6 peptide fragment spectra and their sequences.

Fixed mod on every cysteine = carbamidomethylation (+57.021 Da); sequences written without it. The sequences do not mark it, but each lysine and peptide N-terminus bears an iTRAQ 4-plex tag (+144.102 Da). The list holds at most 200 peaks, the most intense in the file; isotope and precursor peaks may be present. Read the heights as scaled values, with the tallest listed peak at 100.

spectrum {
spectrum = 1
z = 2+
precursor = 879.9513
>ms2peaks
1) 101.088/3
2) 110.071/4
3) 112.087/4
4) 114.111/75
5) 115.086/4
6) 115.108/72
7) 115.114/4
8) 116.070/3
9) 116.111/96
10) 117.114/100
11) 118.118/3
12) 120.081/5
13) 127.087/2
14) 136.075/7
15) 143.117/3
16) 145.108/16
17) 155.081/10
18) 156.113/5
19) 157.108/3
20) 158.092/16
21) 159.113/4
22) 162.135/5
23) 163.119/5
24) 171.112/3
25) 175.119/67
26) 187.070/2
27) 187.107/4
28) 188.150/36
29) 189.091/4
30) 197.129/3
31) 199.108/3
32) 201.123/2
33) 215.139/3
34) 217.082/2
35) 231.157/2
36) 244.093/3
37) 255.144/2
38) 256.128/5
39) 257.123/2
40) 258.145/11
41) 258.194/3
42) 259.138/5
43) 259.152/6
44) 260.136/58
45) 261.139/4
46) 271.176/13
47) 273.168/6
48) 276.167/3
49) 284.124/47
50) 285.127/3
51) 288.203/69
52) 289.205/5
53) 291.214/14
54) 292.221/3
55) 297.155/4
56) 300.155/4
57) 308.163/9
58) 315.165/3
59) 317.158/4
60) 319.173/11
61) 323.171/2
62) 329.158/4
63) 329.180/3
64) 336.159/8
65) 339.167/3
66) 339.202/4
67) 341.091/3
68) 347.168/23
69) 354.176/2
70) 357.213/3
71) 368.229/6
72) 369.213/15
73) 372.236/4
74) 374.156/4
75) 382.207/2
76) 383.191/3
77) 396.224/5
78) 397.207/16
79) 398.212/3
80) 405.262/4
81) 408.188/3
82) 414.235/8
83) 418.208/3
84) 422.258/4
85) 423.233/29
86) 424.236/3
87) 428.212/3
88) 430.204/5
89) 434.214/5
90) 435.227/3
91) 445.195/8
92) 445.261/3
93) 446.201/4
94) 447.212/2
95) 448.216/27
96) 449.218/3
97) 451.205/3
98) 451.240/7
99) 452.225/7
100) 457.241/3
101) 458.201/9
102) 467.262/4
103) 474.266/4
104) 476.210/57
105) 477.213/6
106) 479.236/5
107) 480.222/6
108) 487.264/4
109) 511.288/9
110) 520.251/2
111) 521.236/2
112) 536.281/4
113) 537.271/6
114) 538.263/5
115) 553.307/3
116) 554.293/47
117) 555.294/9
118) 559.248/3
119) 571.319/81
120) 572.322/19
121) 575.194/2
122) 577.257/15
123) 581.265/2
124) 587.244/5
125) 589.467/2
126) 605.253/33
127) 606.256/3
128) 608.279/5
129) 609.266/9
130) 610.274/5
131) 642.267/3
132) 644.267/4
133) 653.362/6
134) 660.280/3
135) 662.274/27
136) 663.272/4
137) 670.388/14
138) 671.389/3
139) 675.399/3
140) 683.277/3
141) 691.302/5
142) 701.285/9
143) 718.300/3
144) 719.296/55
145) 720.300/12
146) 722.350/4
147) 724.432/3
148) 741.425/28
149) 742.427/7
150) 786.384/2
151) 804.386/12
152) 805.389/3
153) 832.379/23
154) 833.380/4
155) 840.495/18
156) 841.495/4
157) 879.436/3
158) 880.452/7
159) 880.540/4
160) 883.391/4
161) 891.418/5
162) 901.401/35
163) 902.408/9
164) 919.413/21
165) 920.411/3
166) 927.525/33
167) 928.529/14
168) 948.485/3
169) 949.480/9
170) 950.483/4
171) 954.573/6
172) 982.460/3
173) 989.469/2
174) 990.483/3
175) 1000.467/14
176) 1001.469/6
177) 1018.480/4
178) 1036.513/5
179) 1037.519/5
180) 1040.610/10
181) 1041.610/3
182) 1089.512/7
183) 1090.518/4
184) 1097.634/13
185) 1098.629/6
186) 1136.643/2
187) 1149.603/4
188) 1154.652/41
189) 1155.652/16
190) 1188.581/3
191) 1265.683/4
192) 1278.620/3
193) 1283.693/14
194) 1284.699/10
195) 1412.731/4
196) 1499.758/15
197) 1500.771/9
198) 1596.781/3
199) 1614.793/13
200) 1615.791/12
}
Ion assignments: y1 175.119, y2 288.203, y4 474.266, y5 571.319, y6 670.388, y7 741.425, y8 840.495, y9 927.525, y10 1040.610, y11 1097.634, y12 1154.652, y13 1283.693, y14 1412.731, y15 1499.758, b1 260.136, b2 347.168, b3 476.210, b4 605.253, b5 662.274, b6 719.296, b7 832.379, b8 919.413, b9 1018.480, b10 1089.512, b11 1188.581, y1-H2O 157.108, y1-NH3 158.092, y2-NH3 271.176, y4-NH3 457.241, y5-H2O 553.307, y5-NH3 554.293, y6-NH3 653.362, y12-H2O 1136.643, y13-H2O 1265.683, b2-H2O 329.158, b3-H2O 458.201, b4-H2O 587.244, b5-H2O 644.267, b6-H2O 701.285, b8-H2O 901.401, b9-H2O 1000.467, a2 319.173, a3 448.216, a4 577.257, a6 691.302, a7 804.386, a8 891.418, a9 990.483, int PG-CO 127.087, int GL-CO 143.117, int PG 155.081, int SV-CO 159.113, int GL 171.112, int EG 187.070, int SV 187.107, int VP 197.129, int LS 201.123, int SE 217.082, int EGG 244.093, int GLS 258.145, int PGE 284.124, int GEI 300.155, int GGLS 315.165, int GLSV 357.213, int VPGE 383.191, int PGEI 397.207, R-NH3 immonium 112.087, cleaved tag 145.108, tag reporter 114.111, tag reporter 115.108, tag reporter 115.114, tag reporter 116.111, tag reporter 117.114, tag reporter+i 118.118, b1+i 261.139, int PGE+i 285.127, y2+i 289.205, int PGEI+i 398.212, a3+i 449.218, b3+i 477.213, y5-NH3+i 555.294, y5+i 572.322, b4+i 606.256, b5+i 663.272, y6+i 671.389, b6+i 720.300, y7+i 742.427, a7+i 805.389, b7+i 833.380, y8+i 841.495, b8-H2O+i 902.408, b8+i 920.411, y9+i 928.529, b9-H2O+i 1001.469, y10+i 1041.610, b10+i 1090.518, y11+i 1098.629, y12+i 1155.652, y13+i 1284.699, y15+i 1500.771
Peptide candidates:
#1 DSEEGGLSVAVPGEIR: high, 99%
Chemical formula: C71[13C]3H123N20[15N]O28

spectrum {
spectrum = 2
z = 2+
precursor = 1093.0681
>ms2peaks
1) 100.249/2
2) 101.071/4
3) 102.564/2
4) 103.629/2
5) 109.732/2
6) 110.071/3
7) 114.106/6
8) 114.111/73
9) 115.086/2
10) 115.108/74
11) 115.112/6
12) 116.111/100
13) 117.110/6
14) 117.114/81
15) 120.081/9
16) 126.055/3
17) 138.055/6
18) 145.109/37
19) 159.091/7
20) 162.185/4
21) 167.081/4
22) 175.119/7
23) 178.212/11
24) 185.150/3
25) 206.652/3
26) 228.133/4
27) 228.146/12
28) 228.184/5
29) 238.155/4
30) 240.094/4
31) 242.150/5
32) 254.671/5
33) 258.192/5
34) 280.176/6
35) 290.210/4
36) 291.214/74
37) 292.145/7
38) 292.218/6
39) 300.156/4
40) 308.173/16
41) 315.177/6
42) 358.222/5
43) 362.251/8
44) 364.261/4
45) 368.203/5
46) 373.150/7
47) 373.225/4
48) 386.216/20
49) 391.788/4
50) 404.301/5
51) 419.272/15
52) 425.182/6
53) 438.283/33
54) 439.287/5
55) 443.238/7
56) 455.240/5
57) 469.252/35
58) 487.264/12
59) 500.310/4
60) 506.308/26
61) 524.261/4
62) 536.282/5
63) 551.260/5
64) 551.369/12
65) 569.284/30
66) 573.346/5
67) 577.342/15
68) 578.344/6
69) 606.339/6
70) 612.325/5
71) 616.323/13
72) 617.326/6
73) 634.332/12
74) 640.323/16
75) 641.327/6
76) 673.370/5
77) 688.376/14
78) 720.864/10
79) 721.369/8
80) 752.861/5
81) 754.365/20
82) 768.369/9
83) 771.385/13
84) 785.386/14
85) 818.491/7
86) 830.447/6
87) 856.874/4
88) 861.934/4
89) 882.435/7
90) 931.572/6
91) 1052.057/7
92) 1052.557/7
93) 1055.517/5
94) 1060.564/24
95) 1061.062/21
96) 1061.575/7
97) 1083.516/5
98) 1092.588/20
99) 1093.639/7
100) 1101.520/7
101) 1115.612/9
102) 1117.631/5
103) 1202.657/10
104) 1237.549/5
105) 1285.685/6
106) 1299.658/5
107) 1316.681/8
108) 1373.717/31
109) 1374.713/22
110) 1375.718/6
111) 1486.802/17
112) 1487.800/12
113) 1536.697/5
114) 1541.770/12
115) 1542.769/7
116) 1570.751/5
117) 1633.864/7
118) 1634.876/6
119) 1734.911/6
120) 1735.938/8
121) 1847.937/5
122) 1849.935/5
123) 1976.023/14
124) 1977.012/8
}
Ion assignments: y1 291.214, y2 362.251, y3 419.272, y4 506.308, y5 577.342, y7 818.491, y8 931.572, y10 1117.631, b1 308.173, b2 455.240, b3 569.284, b4 640.323, b5 754.365, b6 882.435, y6-NH3 688.376, y11-H2O 1285.685, b9-NH3 1237.549, a1 280.176, a4 612.325, int ADI 300.156, int WAD 373.150, Q immonium 101.071, F immonium 120.081, W immonium 159.091, cleaved tag 145.109, tag reporter 114.106, tag reporter 114.111, tag reporter 115.108, tag reporter 115.112, tag reporter 116.111, tag reporter 117.110, tag reporter 117.114, y1+i 292.218, y5+i 578.344, b4+i 641.327
Peptide candidates:
#1 YFNANQWADILQASGAK: high, 99%
Chemical formula: C94[13C]6H149N25[15N]2O28

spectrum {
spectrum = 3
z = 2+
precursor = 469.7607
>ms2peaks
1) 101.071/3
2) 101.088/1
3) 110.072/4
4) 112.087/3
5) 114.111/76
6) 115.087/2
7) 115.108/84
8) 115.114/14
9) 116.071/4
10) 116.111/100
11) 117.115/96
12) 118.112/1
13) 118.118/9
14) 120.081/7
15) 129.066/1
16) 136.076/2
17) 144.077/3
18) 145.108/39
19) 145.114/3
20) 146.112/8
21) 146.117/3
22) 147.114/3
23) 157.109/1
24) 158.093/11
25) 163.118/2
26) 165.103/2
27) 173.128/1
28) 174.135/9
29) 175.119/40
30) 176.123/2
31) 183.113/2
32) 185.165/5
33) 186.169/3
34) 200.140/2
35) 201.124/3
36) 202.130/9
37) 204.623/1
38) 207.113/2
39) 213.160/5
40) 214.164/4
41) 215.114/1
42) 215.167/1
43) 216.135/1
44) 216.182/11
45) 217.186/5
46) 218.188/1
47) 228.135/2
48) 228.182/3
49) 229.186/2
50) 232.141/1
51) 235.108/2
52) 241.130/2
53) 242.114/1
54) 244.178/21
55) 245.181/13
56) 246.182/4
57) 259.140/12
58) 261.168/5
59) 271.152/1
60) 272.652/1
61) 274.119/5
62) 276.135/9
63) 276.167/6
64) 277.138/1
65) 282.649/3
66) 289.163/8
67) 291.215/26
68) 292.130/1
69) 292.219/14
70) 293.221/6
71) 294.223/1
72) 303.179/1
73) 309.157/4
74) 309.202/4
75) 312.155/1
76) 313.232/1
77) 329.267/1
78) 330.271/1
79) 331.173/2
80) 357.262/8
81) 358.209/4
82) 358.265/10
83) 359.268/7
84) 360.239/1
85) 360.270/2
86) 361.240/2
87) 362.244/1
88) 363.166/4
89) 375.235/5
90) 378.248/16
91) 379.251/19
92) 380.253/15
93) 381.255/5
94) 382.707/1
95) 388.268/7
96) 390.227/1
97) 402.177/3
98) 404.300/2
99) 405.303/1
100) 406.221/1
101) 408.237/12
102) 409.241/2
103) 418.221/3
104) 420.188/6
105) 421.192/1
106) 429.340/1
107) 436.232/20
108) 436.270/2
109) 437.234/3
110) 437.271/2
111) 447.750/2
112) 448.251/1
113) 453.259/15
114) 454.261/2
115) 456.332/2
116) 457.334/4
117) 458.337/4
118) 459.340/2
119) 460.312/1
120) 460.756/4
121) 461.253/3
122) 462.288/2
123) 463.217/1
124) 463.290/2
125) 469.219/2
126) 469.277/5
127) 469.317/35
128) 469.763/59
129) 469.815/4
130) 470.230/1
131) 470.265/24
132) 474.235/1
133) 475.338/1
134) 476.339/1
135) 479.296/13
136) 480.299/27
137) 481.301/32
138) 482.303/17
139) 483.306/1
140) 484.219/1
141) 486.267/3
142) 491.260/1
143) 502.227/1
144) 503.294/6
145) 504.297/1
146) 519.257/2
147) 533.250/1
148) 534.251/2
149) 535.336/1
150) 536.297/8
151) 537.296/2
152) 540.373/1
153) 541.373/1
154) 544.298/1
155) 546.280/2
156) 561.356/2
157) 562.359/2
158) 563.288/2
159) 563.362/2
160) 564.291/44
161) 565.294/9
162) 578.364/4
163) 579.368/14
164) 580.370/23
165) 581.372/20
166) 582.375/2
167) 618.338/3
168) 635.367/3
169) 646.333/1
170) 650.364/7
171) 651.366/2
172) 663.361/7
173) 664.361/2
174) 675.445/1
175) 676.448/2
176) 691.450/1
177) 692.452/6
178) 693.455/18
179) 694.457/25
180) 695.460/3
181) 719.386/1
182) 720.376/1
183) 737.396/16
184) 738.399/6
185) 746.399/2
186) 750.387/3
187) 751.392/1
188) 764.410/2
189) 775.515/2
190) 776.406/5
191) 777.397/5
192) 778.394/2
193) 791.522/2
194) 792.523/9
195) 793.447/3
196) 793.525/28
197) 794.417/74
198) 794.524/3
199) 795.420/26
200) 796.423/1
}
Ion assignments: y1 175.119, y2 276.167, y3 375.235, y4 503.294, y5 650.364, y6 737.396, b1 202.130, b2 289.163, b3 436.232, b4 564.291, b5 663.361, b6 764.410, y1-H2O 157.109, y1-NH3 158.093, y2-NH3 259.140, y3-NH3 358.209, y4-NH3 486.267, y6-H2O 719.386, b2-H2O 271.152, b3-H2O 418.221, b4-H2O 546.280, b5-NH3 646.333, b6-H2O 746.399, a1 174.135, a2 261.168, a3 408.237, a4 536.297, a5 635.367, p-H2O^2 460.756, p^2 469.763, int SFQ 363.166, Q immonium 101.071, R-NH3 immonium 112.087, F immonium 120.081, cleaved tag 145.108, tag reporter 114.111, tag reporter 115.108, tag reporter 115.114, tag reporter 116.111, tag reporter 117.115, tag reporter+i 118.118, cleaved tag+i 146.112, y1+i 176.123, a3+i 409.241, b3+i 437.234, p^2+i 470.265, y4+i 504.297, a4+i 537.296, b4+i 565.294, y5+i 651.366, b5+i 664.361, y6+i 738.399
Peptide candidates:
#1 GSFQVTR: high, 99%
Chemical formula: C38[13C]3H67N12[15N]O12

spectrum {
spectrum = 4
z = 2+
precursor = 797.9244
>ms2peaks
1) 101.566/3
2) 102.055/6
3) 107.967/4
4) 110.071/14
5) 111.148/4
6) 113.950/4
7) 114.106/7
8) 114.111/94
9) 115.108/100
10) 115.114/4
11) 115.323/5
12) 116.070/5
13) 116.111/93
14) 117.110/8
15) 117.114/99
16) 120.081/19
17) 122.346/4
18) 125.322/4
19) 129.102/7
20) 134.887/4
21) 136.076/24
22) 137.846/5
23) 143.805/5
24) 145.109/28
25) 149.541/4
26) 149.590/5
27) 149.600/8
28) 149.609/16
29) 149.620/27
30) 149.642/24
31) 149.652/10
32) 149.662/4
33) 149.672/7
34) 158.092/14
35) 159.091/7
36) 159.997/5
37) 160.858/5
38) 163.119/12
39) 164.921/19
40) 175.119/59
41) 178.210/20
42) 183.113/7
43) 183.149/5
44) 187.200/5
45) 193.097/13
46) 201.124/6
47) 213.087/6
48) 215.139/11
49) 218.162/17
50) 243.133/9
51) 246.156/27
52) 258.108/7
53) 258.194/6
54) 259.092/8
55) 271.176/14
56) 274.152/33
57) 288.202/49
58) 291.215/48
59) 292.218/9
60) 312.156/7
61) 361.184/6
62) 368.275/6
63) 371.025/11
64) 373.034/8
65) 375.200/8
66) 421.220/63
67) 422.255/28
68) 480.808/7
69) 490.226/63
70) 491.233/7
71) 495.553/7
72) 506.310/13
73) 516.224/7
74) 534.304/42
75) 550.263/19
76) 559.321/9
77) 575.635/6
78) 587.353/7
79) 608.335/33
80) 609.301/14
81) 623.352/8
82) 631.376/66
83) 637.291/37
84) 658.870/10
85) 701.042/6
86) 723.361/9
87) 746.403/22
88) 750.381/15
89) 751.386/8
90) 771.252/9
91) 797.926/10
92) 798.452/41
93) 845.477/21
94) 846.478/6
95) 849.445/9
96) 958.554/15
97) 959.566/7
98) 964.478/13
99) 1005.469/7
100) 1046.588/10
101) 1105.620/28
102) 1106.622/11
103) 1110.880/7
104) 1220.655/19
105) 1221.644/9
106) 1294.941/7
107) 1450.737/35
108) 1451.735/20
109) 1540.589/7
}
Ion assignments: y1 175.119, y2 288.202, y5 631.376, y6 746.403, y7 845.477, y8 958.554, y9 1105.620, y10 1220.655, b1 246.156, b2 375.200, b3 490.226, b4 637.291, b5 750.381, b6 849.445, b7 964.478, y1-NH3 158.092, y2-NH3 271.176, a1 218.162, a4 609.301, p^2 797.926, E immonium 102.055, F immonium 120.081, cleaved tag 145.109, tag reporter 114.106, tag reporter 114.111, tag reporter 115.108, tag reporter 115.114, tag reporter 116.111, tag reporter 117.110, tag reporter 117.114, b3+i 491.233, b5+i 751.386, y7+i 846.478, y8+i 959.566, y9+i 1106.622
Peptide candidates:
#1 TEDFIVDTLELR: high, 99%
Chemical formula: C68[13C]3H115N16[15N]O24

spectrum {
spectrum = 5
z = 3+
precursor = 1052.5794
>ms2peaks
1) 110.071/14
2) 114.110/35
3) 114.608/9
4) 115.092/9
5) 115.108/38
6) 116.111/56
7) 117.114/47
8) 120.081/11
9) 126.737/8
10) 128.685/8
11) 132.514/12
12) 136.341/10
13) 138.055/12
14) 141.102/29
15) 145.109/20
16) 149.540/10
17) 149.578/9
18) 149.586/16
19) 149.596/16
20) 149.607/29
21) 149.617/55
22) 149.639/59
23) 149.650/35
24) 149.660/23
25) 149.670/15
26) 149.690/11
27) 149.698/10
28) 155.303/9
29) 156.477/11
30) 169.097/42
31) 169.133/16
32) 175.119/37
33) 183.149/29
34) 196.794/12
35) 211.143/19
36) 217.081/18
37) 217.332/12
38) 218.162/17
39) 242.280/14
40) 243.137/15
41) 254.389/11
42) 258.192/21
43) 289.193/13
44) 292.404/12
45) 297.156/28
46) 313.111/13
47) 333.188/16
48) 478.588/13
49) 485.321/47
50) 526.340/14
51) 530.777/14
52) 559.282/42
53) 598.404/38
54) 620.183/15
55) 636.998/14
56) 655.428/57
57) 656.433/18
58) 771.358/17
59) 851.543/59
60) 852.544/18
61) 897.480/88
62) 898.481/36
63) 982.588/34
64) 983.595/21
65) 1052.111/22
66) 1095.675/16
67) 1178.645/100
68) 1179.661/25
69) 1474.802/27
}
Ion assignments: y1 175.119, y3 333.188, y5 559.282, y8 897.480, y11 1178.645, y14 1474.802, b1 258.192, b3 485.321, b4 598.404, b5 655.428, b7 851.543, b8 982.588, b9 1095.675, int PA-CO 141.102, int PA 169.097, int LP-CO 183.149, int LP 211.143, int SE 217.081, int QPA 297.156, cleaved tag 145.109, tag reporter 114.110, tag reporter 115.108, tag reporter 116.111, tag reporter 117.114, b5+i 656.433, b7+i 852.544, y8+i 898.481, b8+i 983.595
Peptide candidates:
#1 IINLGPVMLISEEQPAQPALPIQPEGTR: fairly high, 90%
Chemical formula: C138[13C]3H235N36[15N]O42S

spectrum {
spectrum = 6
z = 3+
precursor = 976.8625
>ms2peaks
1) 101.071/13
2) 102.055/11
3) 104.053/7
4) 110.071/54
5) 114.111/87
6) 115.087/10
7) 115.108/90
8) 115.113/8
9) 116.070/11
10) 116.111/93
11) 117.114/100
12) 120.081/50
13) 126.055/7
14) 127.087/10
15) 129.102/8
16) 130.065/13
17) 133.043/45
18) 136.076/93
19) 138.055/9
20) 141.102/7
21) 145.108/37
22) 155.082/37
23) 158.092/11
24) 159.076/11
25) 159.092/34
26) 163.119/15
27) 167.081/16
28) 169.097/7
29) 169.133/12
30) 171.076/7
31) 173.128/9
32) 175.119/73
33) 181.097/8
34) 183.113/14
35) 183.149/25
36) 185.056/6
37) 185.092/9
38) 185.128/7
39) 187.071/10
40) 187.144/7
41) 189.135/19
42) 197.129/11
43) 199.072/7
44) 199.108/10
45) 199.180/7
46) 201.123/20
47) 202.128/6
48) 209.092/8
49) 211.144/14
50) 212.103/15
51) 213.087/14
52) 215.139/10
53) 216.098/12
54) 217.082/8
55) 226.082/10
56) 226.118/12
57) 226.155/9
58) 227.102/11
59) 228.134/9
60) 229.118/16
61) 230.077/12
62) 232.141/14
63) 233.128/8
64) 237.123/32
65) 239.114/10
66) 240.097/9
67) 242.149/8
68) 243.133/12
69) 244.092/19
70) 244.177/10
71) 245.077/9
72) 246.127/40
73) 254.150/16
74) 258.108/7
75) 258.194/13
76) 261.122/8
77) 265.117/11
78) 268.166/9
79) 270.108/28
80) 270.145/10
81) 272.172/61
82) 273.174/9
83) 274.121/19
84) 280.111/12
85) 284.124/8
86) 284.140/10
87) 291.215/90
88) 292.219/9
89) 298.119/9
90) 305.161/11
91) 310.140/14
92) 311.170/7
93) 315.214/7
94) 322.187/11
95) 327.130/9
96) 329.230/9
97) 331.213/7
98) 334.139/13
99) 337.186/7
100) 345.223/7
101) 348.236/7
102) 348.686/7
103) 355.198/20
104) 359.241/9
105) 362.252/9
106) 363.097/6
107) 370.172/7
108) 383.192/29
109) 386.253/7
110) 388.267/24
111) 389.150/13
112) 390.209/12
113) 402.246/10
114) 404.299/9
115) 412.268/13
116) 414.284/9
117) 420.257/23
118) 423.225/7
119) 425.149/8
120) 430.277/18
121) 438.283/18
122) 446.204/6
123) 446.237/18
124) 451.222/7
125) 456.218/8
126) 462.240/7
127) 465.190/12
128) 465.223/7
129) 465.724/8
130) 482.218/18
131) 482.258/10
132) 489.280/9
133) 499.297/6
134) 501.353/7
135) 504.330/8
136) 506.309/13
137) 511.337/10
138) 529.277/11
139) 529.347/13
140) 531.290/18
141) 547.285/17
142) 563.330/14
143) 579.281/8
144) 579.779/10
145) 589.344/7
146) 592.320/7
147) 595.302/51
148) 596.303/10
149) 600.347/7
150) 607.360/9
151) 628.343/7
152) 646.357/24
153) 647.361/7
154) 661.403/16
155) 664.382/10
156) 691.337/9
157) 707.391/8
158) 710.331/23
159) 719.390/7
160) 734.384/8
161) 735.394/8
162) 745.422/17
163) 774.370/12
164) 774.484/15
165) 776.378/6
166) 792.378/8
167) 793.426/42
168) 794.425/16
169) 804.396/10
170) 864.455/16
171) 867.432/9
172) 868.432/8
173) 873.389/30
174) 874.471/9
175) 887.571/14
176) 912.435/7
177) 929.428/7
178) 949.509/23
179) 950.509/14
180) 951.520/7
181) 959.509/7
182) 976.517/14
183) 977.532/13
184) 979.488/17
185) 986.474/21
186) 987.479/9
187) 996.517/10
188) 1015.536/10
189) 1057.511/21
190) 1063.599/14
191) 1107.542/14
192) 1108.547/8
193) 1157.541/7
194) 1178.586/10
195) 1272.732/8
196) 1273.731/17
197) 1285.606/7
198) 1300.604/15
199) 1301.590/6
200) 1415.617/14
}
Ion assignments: y1 291.215, y2 420.257, y4 661.403, y5 774.484, y6 887.571, b1 258.194, b2 359.241, b3 506.309, b4 607.360, b5 664.382, b6 793.426, b7 864.455, b8 979.488, b9 1107.542, b10 1178.586, y2-H2O 402.246, y3-NH3 531.290, b4-H2O 589.344, Q immonium 101.071, E immonium 102.055, F immonium 120.081, cleaved tag 145.108, tag reporter 114.111, tag reporter 115.108, tag reporter 115.113, tag reporter 116.111, tag reporter 117.114, y1+i 292.219, b6+i 794.425, b9+i 1108.547
Peptide candidates:
#1 ITFTGEADQAPGVEPGDIVLLLQEK: high, 98%
Chemical formula: C126[13C]6H214N30[15N]2O42

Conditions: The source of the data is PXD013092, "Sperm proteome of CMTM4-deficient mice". The biological source of the sample is Mus musculus. Recorded for this sample: material: sperm; itraq mix: Cmtm4 knockout and wild type. Enzymatic digestion was performed using trypsin. Instrument used: Q Exactive.